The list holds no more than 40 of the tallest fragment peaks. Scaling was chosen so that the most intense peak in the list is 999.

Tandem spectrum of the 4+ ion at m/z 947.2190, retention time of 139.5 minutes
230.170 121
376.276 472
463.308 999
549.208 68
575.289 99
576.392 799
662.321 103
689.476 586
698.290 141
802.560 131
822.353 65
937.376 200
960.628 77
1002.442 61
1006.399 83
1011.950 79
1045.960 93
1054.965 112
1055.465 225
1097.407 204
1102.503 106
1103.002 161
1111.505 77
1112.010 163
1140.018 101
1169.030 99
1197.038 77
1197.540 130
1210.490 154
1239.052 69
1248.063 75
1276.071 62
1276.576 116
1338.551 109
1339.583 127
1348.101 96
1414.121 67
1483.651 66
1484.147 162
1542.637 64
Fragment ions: 376.28: y(1), 463.31: y(2), 576.39: y(3), 689.48: y(4), 802.56: y(5), 960.63: y(7), 575.29: b(3), 662.32: b(4), 822.35: b(5), 937.38: b(6), 1097.41: b(7), 1210.49: b(8), 1338.55: b(9), 1542.64: b(11), 1054.97: b(16)^2, 1111.51: b(17)^2, 1140.02: b(18)^2, 1197.04: b(20)^2, 1276.07: b(22)^2, 1348.10: b(24)^2, 1002.44: b(15)-H2O^2, 1045.96: b(16)-H2O^2, 1102.50: b(17)-H2O^2, 1103.00: b(17)-NH3^2, 1239.05: b(21)-NH3^2, 1339.58: b(24)-NH3^2, 1483.65: b(27)-H2O^2, 1484.15: b(27)-NH3^2, 230.17: whole tag, 1055.47: b(16)^2 13C, 1112.01: b(17)^2 13C, 1197.54: b(20)^2 13C, 1276.58: b(22)^2 13C
Hits:
1. [TMT6plex]-ESESC[Carbamidomethyl]DC[Carbamidomethyl]LQGFQLTHSLGGGTGSGMGTLLISK[TMT6plex] (very strong, 99%)
Mods: a TMT 6/10/11-plex tag on the N-terminus, carbamidomethylation on C5, carbamidomethylation on C7 and a TMT 6/10/11-plex tag on K32; Theoretical neutral mass: 3784.8476 Da; Intensity explained: 91%; Bonds covered: 20 of 31; Protein: Tubulin beta chain (TUBB2B, A0ABI7ZNS7); Location: 190-221; Residues whose order the peaks leave open: E1-E3, G10-F11, Q12-S16, T21-G22, S23-G24, G26-T27

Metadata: The specimen is from Felis catus. Experimental condition: material: kidney medulla. Protein digestion was performed with trypsin. Instrument | Orbitrap Fusion Lumos.